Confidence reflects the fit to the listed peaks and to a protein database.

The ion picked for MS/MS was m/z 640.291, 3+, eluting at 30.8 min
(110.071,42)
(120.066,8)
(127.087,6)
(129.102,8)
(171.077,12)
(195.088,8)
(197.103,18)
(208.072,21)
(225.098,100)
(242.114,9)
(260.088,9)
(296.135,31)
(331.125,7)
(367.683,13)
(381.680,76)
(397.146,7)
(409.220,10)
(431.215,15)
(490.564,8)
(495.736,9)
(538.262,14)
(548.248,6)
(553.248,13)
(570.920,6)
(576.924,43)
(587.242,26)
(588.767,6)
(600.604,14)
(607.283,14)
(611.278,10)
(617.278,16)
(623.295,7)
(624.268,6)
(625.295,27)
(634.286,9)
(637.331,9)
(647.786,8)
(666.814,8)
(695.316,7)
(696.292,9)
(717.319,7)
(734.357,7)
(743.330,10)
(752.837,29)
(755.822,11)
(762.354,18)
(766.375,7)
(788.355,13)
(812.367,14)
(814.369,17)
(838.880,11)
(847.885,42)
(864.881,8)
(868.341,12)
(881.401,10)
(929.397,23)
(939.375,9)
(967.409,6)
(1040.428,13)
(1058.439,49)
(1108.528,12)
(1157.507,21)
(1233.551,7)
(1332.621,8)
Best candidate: SHAISEHVEDAGVHSGDAT
Estimated probability: 0.99
Molecular formula: C78H119N25O32; Calculated mass: 1917.8453 Da; Share of listed intensity explained: 70%; Cleavages seen: 14 of 18; Source protein: Carbamoyl-phosphate synthase [ammonia], mitochondrial (CPS1, P31327); Stretches of unproven order: S5-E6, H14-D17
Peak annotations: imm(H) 110.07; y_1 120.07; a_2 197.10; b_2 225.10; internal SGD 260.09; b_3 296.14; internal SGDA 331.13; b_7²⁺ 381.68; internal HSGD 397.15; b_4 409.22; b_8²⁺ 431.22; b_9²⁺ 495.74; b_10²⁺ 553.25; y_6 587.24; b_11²⁺ 588.77; b_6-H2O 607.28; y_18³⁺ 611.28; b_12²⁺ 617.28; b_6 625.30; parent-H2O³⁺ 634.29; y_13²⁺ 647.79; b_13²⁺ 666.81; a_7 734.36; y_8 743.33; y_15²⁺ 755.82; b_7 762.35; y_16²⁺ 812.37; y_9 814.37; y_17-H2O²⁺ 838.88; y_17²⁺ 847.89; b_17²⁺ 864.88; y_10 929.40; y_11-H2O 1040.43; y_11 1058.44; y_12 1157.51; b_12 1233.55; b_13 1332.62

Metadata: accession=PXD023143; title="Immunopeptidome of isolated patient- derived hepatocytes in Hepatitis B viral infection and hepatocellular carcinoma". The specimen is from Homo sapiens. The sample: extract: HLA-I bound peptides (immunoprecipitation). Enzyme field: none; sample not digested. The spectra come from Orbitrap Fusion Lumos, and fragmentation was by HCD.